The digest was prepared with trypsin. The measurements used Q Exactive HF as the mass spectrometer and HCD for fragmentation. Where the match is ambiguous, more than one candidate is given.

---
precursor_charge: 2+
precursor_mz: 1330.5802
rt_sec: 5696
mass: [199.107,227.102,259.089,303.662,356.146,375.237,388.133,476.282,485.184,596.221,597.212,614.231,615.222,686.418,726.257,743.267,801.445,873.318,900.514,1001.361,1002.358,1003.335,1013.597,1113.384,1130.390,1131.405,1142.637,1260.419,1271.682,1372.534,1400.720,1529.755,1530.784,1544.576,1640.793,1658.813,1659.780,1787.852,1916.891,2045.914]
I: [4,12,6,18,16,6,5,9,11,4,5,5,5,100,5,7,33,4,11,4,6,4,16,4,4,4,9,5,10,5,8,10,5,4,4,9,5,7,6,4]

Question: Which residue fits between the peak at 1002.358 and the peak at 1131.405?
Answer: The gap amounts to 129.047; the matching residue is glutamate (E) at residue mass 129.043.

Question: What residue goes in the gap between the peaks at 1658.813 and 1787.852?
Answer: The observed gap, 129.039, agrees with the residue mass of glutamate (E), 129.043.

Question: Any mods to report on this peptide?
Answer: No, none.

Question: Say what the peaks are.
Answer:
m/z 375.237: y3 +TVR
m/z 476.282: y4 +T
m/z 686.418: y6 +PL
m/z 801.445: y7 +D
m/z 900.514: y8 +V
m/z 1013.597: y9 +L
m/z 1142.637: y10 +E
m/z 1271.682: y11 +E
m/z 1400.720: y12 +E
m/z 1529.755: y13 +E
m/z 1658.813: y14 +E
m/z 1787.852: y15 +E
m/z 1916.891: y16 +E
m/z 2045.914: y17 +E
m/z 615.222: b6
m/z 873.318: b8 +EE
m/z 1002.358: b9 +E
m/z 1131.405: b10 +E
m/z 1260.419: b11 +E
m/z 1640.793: y14-H2O
m/z 597.212: b6-H2O
m/z 726.257: b7-H2O
m/z 1113.384: b10-H2O
m/z 199.107: int. PE-CO
m/z 227.102: int. PE
m/z 356.146: int. PEE
m/z 388.133: int. EEE
m/z 485.184: int. PEEE
m/z 614.231: int. PEEEE
m/z 743.267: int. PEEEEE

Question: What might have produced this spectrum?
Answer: ESGDPEEEEEEEEELVDPLTTVR
Chance of being right: 0.99

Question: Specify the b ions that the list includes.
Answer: b6, b8, b9, b10 and b11.

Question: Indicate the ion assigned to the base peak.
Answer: The identity of the m/z 686.418 peak is y6: the last 6 residues (PLTTVR), charge 1+.